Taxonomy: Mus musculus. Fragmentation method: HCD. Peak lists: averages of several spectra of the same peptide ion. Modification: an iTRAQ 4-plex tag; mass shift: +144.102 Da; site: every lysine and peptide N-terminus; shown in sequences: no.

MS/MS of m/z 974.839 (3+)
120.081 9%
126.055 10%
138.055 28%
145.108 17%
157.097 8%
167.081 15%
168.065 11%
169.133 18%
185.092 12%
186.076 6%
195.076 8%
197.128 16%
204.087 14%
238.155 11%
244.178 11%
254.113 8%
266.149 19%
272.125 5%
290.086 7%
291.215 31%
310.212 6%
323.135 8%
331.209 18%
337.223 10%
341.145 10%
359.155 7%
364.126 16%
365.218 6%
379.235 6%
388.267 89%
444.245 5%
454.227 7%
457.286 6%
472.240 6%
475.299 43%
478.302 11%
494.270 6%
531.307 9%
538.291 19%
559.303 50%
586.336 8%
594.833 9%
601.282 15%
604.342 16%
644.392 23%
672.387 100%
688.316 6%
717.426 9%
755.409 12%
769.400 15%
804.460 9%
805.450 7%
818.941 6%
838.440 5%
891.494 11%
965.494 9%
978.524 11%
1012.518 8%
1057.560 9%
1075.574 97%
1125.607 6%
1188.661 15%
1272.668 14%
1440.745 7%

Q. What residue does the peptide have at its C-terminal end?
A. Lysine (K).

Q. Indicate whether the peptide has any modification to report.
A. Yes, the following: phosphorylation on S13.

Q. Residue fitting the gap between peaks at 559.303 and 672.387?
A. A difference of 113.084 is observed; it matches leucine or isoleucine (L/I), residue mass 113.084.

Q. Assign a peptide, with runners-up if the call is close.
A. VSPMLPSSSLEVS[Phospho]PVLPSSSLESPK
Confidence in the match: highly likely, 85%
Other contenders: VSPMLPS[Phospho]SSLEVSPVLPSSSLESPK (less likely, 5%)

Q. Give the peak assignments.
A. 672.387 [b5], 1075.574 [y9], 388.267 [y2], 559.303 [b4], 475.299 [y3], 291.215 [y1], 644.392 [a5], 538.291 [y9(2+)], 331.209 [b2], 169.133 [PV-CO internal], 145.108 [tag ion], 364.126 [VS[Phospho]P internal], 604.342 [y4], 197.128 [PV internal], 601.282 [PSSSLE internal], 167.081 [SP-H2O internal], 1188.661 [y10], 1272.668 [b11], 185.092 [SP internal], 978.524 [y8], 238.155 [y3(2+)], 891.494 [y7], 244.178 [b1], 804.460 [y6], 531.307 [a4], 594.833 [y10(2+)], 1057.560 [y9-H2O], 717.426 [y5], 157.097 [SP-CO internal], 254.113 [PSS-H2O internal], 1012.518 [b9-H2O], 586.336 [y4-H2O], 805.450 [y6 M+1], 359.155 [PSSS internal], 1440.745 [b13-H3PO4], 472.240 [PSSSL internal], 1125.607 [b10-H2O], 310.212 [PVL internal], 457.286 [y3-H2O], 272.125 [PSS internal]

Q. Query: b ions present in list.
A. b1, b2, b4, b5 and b11.

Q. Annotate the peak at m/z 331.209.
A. The m/z 331.209 peak is b2, meaning the first 2 residues (VS), charge 1+.